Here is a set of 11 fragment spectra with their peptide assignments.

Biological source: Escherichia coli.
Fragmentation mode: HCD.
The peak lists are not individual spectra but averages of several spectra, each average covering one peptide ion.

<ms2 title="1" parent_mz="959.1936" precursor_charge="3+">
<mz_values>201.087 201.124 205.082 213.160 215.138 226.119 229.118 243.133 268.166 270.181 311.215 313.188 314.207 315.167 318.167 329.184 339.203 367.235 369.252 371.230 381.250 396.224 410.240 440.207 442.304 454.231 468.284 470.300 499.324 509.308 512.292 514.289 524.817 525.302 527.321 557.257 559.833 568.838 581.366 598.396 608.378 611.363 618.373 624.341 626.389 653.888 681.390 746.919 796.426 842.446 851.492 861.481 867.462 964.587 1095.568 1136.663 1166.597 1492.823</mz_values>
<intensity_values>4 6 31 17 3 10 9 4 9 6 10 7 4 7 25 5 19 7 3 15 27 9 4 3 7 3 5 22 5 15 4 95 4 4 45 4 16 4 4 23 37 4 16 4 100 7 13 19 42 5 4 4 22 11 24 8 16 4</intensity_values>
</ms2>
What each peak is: [(205.082, "y2"), (318.167, "y3"), (514.289, "y5"), (213.160, "b2"), (314.207, "b3"), (371.230, "b4"), (470.300, "b5"), (527.321, "b6"), (626.389, "b7"), (851.492, "b9"), (964.587, "b10"), (1136.663, "b12"), (1492.823, "b16"), (509.308, "b6-18"), (608.378, "b7-18"), (442.304, "a5"), (499.324, "a6"), (598.396, "a7"), (201.087, "int. EA"), (201.124, "int. VT"), (215.138, "int. IT"), (226.119, "int. PQ"), (229.118, "int. VE"), (243.133, "int. LE"), (268.166, "int. GIP"), (313.188, "int. GVGV"), (315.167, "int. TGVG"), (329.184, "int. GTGI"), (339.203, "int. PQI"), (367.235, "int. GIPV"), (381.250, "int. PVIA")]
Leading candidate: IVTGVGVPQITAVADAVEALEGTGIPVIAD 90%

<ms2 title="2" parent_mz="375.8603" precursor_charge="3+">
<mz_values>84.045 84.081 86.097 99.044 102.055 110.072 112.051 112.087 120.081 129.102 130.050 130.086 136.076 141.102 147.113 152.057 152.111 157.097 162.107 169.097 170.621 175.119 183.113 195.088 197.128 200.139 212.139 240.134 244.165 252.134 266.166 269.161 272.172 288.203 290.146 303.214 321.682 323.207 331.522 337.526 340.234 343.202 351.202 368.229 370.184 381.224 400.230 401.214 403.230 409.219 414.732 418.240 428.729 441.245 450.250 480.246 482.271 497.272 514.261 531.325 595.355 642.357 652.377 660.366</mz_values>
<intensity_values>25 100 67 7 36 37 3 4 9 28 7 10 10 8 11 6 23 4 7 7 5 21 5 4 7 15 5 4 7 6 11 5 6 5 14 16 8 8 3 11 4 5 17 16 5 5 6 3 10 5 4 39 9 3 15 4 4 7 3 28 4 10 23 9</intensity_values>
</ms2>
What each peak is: [(147.113, "y1"), (303.214, "y2"), (152.111, "y2(2+)"), (418.240, "y3"), (531.325, "y4"), (266.166, "y4(2+)"), (660.366, "y5"), (200.139, "b2"), (129.102, "y1-18"), (130.086, "y1-17"), (400.230, "y3-18"), (401.214, "y3-17"), (642.357, "y5-18"), (321.682, "y5-18(2+)"), (414.732, "y7-98(2+)"), (450.250, "y8-98(2+)"), (183.113, "b2-17"), (269.161, "b3-98"), (368.229, "b4-98"), (497.272, "b5-98"), (441.245, "b8-98(2+)"), (343.202, "precursor-98(3+)"), (370.184, "precursor-17(3+)"), (514.261, "int. EIDR"), (84.045, "imm(E-18)"), (84.081, "imm(K-17)"), (86.097, "imm(L/I)"), (102.055, "imm(E)"), (112.087, "imm(R-17)")]
Leading candidate: KAS(ph)VEIDRK 99%

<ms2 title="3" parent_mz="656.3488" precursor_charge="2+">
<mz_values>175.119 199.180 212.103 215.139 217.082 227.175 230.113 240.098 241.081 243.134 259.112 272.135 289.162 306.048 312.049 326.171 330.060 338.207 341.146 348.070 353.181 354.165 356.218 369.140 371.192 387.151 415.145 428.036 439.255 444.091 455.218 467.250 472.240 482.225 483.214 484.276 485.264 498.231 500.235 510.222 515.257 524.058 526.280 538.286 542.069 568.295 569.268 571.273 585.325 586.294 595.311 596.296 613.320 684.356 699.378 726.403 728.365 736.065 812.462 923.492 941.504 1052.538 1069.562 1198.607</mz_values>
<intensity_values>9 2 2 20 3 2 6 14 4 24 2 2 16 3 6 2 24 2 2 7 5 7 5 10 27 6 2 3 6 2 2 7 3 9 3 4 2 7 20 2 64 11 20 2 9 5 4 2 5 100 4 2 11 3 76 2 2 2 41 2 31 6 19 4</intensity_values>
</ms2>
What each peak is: [(175.119, "y1"), (289.162, "y2"), (515.257, "y4"), (586.294, "y5"), (699.378, "y6"), (812.462, "y7"), (941.504, "y8"), (1069.562, "y9"), (1198.607, "y10"), (243.134, "b2"), (371.192, "b3"), (500.235, "b4"), (613.320, "b5"), (726.403, "b6"), (272.135, "y2-17"), (498.231, "y4-17"), (569.268, "y5-17"), (923.492, "y8-18"), (1052.538, "y9-17"), (526.280, "y9-18(2+)"), (353.181, "b3-18"), (354.165, "b3-17"), (482.225, "b4-18"), (483.214, "b4-17"), (595.311, "b5-18"), (596.296, "b5-17"), (215.139, "a2"), (472.240, "a4"), (585.325, "a5"), (199.180, "int. LI-28"), (227.175, "int. LI"), (338.207, "int. ELI-18"), (341.146, "int. PEN"), (356.218, "int. ELI"), (369.140, "int. EQE-18"), (387.151, "int. EQE"), (484.276, "int. QELI")]
Leading candidate: IEQELIAPENR 99%

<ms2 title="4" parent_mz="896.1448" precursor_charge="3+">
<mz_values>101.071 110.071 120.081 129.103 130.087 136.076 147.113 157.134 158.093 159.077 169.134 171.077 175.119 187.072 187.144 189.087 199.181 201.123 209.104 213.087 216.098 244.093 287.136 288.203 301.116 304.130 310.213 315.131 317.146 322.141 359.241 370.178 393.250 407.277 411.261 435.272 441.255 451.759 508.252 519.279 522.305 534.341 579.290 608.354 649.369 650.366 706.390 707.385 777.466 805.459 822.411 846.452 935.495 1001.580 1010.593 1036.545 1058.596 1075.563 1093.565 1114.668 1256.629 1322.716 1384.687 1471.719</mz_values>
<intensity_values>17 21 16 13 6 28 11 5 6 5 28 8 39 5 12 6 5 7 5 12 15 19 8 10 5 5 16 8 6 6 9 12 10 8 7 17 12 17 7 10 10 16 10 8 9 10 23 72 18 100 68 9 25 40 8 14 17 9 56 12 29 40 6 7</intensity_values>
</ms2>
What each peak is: [(175.119, "y1"), (288.203, "y2"), (359.241, "y3"), (522.305, "y4"), (650.366, "y5"), (707.385, "y6"), (822.411, "y7"), (935.495, "y8"), (1036.545, "y9"), (1093.565, "y10"), (1256.629, "y11"), (1384.687, "y12"), (1471.719, "y13"), (435.272, "b4"), (534.341, "b5"), (649.369, "b6"), (706.390, "b7"), (805.459, "b8"), (451.759, "b9(2+)"), (1001.580, "b10"), (1114.668, "b11"), (608.354, "b12(2+)"), (158.093, "y1-17"), (1075.563, "y10-18"), (199.181, "a2"), (407.277, "a4"), (777.466, "a8"), (159.077, "int. GT"), (171.077, "int. TS-18"), (189.087, "int. TS"), (209.104, "int. AH"), (216.098, "int. SQ"), (301.116, "int. N(deam)GQ"), (304.130, "int. YGT-18"), (310.213, "int. PVL"), (317.146, "int. TSQ"), (322.141, "int. YGT"), (411.261, "int. PVLT"), (101.071, "imm(Q)"), (110.071, "imm(H)"), (136.076, "imm(Y)")]
Leading candidate: IIAHVDGVPVLTSQYGTLN(deam)GQYALR 99%

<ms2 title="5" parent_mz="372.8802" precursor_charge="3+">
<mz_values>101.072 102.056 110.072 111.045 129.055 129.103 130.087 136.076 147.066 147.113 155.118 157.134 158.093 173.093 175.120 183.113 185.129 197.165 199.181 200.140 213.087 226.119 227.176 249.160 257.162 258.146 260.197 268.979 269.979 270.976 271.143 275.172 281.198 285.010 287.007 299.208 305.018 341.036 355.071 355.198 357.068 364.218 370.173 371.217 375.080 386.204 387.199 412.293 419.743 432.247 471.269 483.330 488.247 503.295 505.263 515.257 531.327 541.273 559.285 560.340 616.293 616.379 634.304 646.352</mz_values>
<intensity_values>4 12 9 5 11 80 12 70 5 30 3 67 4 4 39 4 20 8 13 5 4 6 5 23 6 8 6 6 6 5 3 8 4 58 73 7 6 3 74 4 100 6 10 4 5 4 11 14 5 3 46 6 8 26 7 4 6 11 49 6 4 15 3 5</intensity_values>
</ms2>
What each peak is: [(147.113, "y1"), (275.172, "y2"), (505.263, "y4"), (634.304, "y5"), (200.140, "b2"), (299.208, "b3"), (412.293, "b4"), (483.330, "b5"), (129.103, "y1-18"), (130.087, "y1-17"), (257.162, "y2-18"), (258.146, "y2-17"), (386.204, "y3-18"), (616.293, "y5-18"), (183.113, "b2-17"), (281.198, "b3-18"), (101.072, "imm(Q)"), (102.056, "imm(E)")]
Leading candidate: KAVLAETEQK 90%

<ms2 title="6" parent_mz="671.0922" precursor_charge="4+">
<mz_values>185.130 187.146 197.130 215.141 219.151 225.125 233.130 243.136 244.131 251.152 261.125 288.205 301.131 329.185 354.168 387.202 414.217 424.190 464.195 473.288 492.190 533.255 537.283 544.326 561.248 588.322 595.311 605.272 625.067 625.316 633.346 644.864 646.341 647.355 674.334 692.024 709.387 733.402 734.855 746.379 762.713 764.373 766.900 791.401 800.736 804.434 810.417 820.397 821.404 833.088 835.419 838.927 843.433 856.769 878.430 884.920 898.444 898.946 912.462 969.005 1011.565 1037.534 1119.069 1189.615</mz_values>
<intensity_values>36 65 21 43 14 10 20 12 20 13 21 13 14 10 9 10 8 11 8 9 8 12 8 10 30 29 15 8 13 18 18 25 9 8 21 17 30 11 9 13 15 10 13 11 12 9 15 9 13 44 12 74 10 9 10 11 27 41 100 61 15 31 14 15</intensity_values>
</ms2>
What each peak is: [(537.283, "y4"), (733.402, "y6"), (588.322, "y10(2+)"), (644.864, "y11(2+)"), (709.387, "y12(2+)"), (766.900, "y13(2+)"), (810.417, "y14(2+)"), (838.927, "y15(2+)"), (912.462, "y16(2+)"), (969.005, "y17(2+)"), (646.341, "y17(3+)"), (1037.534, "y18(2+)"), (692.024, "y18(3+)"), (1119.069, "y19(2+)"), (746.379, "y19(3+)"), (800.736, "y20(3+)"), (833.088, "y21(3+)"), (625.067, "y21(4+)"), (856.769, "y22(3+)"), (185.130, "b2"), (197.130, "int. PV"), (215.141, "int. EL-28"), (225.125, "int. EL-18"), (233.130, "int. PY-28"), (243.136, "int. EL"), (251.152, "int. HL"), (261.125, "int. PY"), (301.131, "int. YH"), (329.185, "int. LSQ"), (414.217, "int. YHL"), (424.190, "int. PYY"), (464.195, "int. YYH"), (561.248, "int. PYYH"), (674.334, "int. PYYHL"), (821.404, "int. PYYHLF"), (625.316, "y21(4+)+i")]
Leading candidate: IAPYYHLFGSDELSQRAPVFQSR 99%

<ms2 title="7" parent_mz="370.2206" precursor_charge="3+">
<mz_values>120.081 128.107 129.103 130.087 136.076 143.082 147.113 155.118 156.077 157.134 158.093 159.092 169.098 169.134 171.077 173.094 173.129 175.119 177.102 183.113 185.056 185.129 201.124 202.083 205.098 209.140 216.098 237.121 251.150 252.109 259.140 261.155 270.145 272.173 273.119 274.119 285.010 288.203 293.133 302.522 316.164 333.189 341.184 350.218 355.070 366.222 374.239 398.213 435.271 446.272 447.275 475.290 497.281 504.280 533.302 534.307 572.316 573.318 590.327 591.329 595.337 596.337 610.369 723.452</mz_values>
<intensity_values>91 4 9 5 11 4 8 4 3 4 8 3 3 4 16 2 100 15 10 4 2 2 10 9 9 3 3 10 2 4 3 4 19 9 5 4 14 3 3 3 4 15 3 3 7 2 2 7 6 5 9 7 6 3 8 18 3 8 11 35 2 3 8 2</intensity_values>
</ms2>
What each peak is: [(147.113, "y1"), (261.155, "y2"), (398.213, "y3"), (497.281, "y4"), (610.369, "y5"), (723.452, "y6"), (201.124, "b2"), (129.103, "y1-18"), (130.087, "y1-17"), (183.113, "b2-18"), (173.129, "a2"), (273.119, "int. SNA"), (350.218, "int. LVH")]
Leading candidate: ISNAILVHNK 99%

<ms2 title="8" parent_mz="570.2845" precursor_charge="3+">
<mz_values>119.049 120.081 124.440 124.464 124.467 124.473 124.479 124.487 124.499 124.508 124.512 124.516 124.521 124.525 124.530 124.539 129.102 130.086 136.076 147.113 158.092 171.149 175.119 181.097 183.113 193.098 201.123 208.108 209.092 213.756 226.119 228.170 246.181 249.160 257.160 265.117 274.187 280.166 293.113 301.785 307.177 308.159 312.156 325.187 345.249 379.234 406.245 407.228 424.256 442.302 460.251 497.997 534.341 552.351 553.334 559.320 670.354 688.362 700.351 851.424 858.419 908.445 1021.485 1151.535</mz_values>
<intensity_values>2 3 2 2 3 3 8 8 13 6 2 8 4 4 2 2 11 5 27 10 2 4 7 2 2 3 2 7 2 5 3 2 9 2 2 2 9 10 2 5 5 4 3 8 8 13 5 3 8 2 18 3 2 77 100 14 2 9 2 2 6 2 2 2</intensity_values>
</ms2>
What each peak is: [(175.119, "y1"), (274.187, "y2"), (460.251, "y4"), (559.320, "y5"), (280.166, "y5(2+)"), (688.362, "y6"), (851.424, "y7"), (908.445, "y8"), (700.351, "b6"), (858.419, "b8"), (1021.485, "b9"), (158.092, "y1-17"), (257.160, "y2-17"), (670.354, "y6-18"), (312.156, "b3-17"), (424.256, "b4-18"), (136.076, "imm(Y)")]
Leading candidate: KEAIEETGYEVGEVR 99%

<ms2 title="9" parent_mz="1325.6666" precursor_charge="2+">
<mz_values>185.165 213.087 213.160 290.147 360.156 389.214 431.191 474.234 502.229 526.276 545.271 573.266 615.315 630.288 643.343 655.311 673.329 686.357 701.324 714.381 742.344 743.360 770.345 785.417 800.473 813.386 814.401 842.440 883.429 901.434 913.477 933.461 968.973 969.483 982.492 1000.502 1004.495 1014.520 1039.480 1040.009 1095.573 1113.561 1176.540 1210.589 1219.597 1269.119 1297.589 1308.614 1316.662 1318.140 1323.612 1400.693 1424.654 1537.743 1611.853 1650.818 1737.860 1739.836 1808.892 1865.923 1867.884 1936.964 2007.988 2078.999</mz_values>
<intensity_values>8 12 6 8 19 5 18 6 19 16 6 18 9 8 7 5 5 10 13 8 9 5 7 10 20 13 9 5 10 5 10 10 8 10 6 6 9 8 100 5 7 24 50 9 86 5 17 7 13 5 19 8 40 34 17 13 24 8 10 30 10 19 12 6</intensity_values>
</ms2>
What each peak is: [(290.147, "y2"), (389.214, "y3"), (526.276, "y4"), (655.311, "y5"), (742.344, "y6"), (813.386, "y7"), (1039.480, "y9"), (1176.540, "y10"), (1323.612, "y11"), (1424.654, "y12"), (1537.743, "y13"), (1650.818, "y14"), (1737.860, "y15"), (1808.892, "y16"), (1865.923, "y17"), (933.461, "y17(2+)"), (1936.964, "y18"), (968.973, "y18(2+)"), (2007.988, "y19"), (1004.495, "y19(2+)"), (2078.999, "y20"), (1040.009, "y20(2+)"), (1219.597, "y23(2+)"), (1269.119, "y24(2+)"), (213.160, "b2"), (643.343, "b6"), (714.381, "b7"), (785.417, "b8"), (842.440, "b9"), (913.477, "b10"), (1000.502, "b11"), (1611.853, "b16"), (1210.589, "y23-18(2+)"), (982.492, "b11-18"), (1095.573, "b12-18"), (185.165, "a2"), (1316.662, "precursor-18(2+)"), (213.087, "int. PD"), (360.156, "int. PDF"), (431.191, "int. PDFA"), (502.229, "int. PDFAA"), (573.266, "int. PDFAAA"), (743.360, "y6+i"), (814.401, "y7+i"), (969.483, "y18(2+)+i")]
Leading candidate: IVPDFAAAGASIITFHPEASEHVDR 99%

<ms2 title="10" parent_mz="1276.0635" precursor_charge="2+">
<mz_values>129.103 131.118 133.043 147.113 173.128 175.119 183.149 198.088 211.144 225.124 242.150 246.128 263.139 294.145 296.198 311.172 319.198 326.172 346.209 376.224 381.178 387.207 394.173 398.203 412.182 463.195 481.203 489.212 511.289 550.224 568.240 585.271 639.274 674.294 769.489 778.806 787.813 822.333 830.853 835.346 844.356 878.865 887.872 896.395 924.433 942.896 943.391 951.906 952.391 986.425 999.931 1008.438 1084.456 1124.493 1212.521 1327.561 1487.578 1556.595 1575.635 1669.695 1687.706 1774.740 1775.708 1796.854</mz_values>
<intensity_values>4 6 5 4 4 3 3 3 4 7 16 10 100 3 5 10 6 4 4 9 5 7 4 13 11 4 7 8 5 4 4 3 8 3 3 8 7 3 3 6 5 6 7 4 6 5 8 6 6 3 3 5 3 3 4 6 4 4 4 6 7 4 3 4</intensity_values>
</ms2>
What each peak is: [(263.139, "y2"), (376.224, "y3"), (242.150, "b2"), (674.294, "b7"), (924.433, "b9"), (1084.456, "b10"), (1212.521, "b11"), (1327.561, "b12"), (1487.578, "b13"), (787.813, "b14(2+)"), (1687.706, "b15"), (844.356, "b15(2+)"), (1774.740, "b16"), (887.872, "b16(2+)"), (951.906, "b17(2+)"), (1008.438, "b18(2+)"), (225.124, "b2-17"), (311.172, "b3-18"), (1556.595, "b14-18"), (778.806, "b14-18(2+)"), (1669.695, "b15-18"), (835.346, "b15-18(2+)"), (878.865, "b16-18(2+)"), (942.896, "b17-18(2+)"), (943.391, "b17-17(2+)"), (999.931, "b18-17(2+)"), (183.149, "int. IP-28"), (211.144, "int. IP"), (387.207, "int. LC(cam)I"), (489.212, "int. SQLC(cam)"), (133.043, "imm(C(cam))"), (952.391, "b17(2+)+i")]
Leading candidate: IQSGGC(cam)AIHC(cam)QDC(cam)SISQLC(cam)IPF 99%

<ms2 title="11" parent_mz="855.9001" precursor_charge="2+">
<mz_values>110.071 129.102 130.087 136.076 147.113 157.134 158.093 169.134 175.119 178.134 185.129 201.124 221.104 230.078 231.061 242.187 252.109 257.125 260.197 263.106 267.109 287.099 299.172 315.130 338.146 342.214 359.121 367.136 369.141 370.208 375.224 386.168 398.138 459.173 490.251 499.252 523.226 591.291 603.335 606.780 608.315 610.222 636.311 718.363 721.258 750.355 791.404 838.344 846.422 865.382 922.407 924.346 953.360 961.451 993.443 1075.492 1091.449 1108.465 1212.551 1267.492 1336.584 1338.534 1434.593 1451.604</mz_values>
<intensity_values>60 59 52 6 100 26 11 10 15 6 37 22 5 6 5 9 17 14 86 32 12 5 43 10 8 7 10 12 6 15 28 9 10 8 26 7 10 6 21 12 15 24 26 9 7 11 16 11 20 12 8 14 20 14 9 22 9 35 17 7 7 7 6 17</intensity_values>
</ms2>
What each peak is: [(147.113, "y1"), (260.197, "y2"), (375.224, "y3"), (490.251, "y4"), (603.335, "y5"), (718.363, "y6"), (846.422, "y8"), (961.451, "y9"), (1075.492, "y10"), (1212.551, "y11"), (606.780, "y11(2+)"), (185.129, "b2"), (299.172, "b3"), (370.208, "b4"), (499.252, "b5"), (636.311, "b6"), (750.355, "b7"), (865.382, "b8"), (922.407, "b9"), (993.443, "b10"), (1108.465, "b11"), (1336.584, "b13"), (1451.604, "b14"), (129.102, "y1-18"), (130.087, "y1-17"), (242.187, "y2-18"), (1091.449, "b11-17"), (157.134, "a2"), (342.214, "a4"), (608.315, "a6"), (230.078, "int. ND"), (231.061, "int. DD"), (252.109, "int. HN"), (257.125, "int. ANA"), (267.109, "int. EH"), (287.099, "int. NDG"), (315.130, "int. NAE"), (338.146, "int. AEH"), (359.121, "int. DGAD"), (367.136, "int. HND"), (386.168, "int. ANAE"), (459.173, "int. DIDD"), (110.071, "imm(H)")]
Leading candidate: IANAEHNDGADIDDLK 99%